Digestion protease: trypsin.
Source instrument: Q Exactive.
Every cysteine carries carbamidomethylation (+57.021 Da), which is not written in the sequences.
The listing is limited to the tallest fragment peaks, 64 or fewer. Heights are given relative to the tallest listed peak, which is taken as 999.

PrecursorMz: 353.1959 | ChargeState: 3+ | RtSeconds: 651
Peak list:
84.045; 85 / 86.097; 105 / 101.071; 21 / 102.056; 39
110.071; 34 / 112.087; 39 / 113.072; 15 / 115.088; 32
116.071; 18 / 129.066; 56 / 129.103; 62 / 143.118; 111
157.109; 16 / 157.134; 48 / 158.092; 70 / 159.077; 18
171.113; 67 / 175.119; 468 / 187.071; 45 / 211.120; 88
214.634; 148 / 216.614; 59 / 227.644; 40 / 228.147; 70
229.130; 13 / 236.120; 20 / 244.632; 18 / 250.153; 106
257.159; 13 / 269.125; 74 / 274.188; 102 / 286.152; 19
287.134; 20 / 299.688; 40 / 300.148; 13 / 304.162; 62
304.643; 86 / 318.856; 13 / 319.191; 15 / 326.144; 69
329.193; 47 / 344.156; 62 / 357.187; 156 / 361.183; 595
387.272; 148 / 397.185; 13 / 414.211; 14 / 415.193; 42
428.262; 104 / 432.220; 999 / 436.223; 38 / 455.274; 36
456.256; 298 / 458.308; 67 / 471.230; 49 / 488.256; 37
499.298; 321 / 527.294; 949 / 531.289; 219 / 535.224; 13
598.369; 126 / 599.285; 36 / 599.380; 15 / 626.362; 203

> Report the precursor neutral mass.
Subtract 1.00728 from the m/z and multiply the result by 3: 1056.566 Da.

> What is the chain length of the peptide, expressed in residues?
10 residues in total.

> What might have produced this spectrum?
AREVAVAGER
Probability: 99%

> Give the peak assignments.
- 84.045: imm. E-H2O
- 101.071: int(AG-CO)
- 102.056: imm. E
- 112.087: imm. R-NH3
- 129.066: int(AG)
- 143.118: int(VA-CO)
- 157.109: y1-H2O
- 158.092: y1-NH3
- 159.077: int(GE-CO)
- 171.113: int(VA)
- 175.119: y1
- 187.071: int(GE)
- 211.120: b2-NH3
- 216.614: y4 2+
- 228.147: b2
- 286.152: y2-H2O
- 287.134: y2-NH3
- 304.162: y2
- 329.193: a3
- 344.156: y3-NH3
- 357.187: b3
- 361.183: y3
- 414.211: y4-H2O
- 415.193: y4-NH3
- 428.262: a4
- 432.220: y4
- 456.256: b4
- 499.298: a5
- 527.294: b5
- 531.289: y5
- 598.369: a6
- 626.362: b6